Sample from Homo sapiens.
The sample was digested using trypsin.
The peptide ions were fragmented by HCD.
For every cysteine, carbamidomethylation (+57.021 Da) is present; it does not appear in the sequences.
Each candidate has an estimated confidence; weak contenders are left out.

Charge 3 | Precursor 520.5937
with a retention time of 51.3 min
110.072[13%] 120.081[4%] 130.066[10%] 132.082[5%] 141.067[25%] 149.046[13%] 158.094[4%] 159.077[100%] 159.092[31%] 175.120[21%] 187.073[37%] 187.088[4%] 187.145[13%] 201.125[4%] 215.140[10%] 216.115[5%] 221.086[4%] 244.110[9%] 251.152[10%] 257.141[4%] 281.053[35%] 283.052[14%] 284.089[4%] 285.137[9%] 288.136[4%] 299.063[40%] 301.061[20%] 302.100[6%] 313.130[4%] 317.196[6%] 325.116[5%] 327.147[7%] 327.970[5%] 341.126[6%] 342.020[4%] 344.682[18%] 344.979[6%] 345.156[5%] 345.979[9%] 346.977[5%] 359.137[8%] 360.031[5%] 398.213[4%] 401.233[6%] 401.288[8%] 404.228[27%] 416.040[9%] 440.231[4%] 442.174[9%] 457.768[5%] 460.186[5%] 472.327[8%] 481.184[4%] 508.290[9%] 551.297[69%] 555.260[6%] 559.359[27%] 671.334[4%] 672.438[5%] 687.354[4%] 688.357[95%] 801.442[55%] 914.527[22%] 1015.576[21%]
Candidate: DAN[Deamidated]GWTLLHFSAAR
Match confidence: high, 99%
Modifications: deamidation on N3
Formula: C70H102N20O21
Calculated monoisotopic mass: 1558.7528 Da
Mass error: +4.1 ppm
Share of listed intensity explained: 67%
Bonds covered: 10 of 13
Protein's organism: Homo sapiens
Measured neutral mass: 1558.759 Da
Order not fixed by the main ion series: D1-A2, G4-W5
Matched peaks: 110.072 = imm. H | 120.081 = imm. F | 158.094 = y1-NH3 | 159.077 = a2 | 159.092 = imm. W | 175.120 = y1 | 187.073 = b2 | 187.145 = TL-CO internal | 215.140 = TL internal | 216.115 = GW-CO internal | 244.110 = GW internal | 251.152 = LH internal | 257.141 = HF-CO internal | 284.089 = b3-H2O | 285.137 = HF internal | 288.136 = WT internal | 302.100 = b3 | 317.196 = y3 | 327.147 = GWT-H2O internal | 344.682 = y6++ | 345.156 = GWT internal | 359.137 = N[Deamidated]GW internal | 404.228 = y4 | 457.768 = y8++ | 460.186 = N[Deamidated]GWT internal | 508.290 = y9++ | 551.297 = y5 | 671.334 = y6-NH3 | 687.354 = y12++ | 688.357 = y6 | 801.442 = y7 | 914.527 = y8 | 1015.576 = y9